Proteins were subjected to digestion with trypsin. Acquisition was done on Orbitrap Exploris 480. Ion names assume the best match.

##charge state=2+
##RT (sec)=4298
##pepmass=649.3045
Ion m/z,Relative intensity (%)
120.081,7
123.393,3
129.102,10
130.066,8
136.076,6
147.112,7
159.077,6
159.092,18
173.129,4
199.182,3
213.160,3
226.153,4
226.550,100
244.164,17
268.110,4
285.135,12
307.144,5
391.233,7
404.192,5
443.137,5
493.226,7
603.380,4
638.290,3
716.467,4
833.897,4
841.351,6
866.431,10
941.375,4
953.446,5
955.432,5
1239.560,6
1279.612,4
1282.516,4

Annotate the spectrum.
mz,ion
129.102,y1-H2O
136.076,immonium Y
147.112,y1
159.077,b2
159.092,immonium W
307.144,y2
493.226,y3
866.431,y6
953.446,y7

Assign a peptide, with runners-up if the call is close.
ASWSPYLWC[Carbamidomethyl]K
Conf.: 99%

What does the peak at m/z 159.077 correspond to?
m/z 159.077 is assigned as b2, that is, the first 2 residues (AS), charge 1+.

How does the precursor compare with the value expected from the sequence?
From the calculated m/z, 649.3053, an error of -1.3 ppm follows.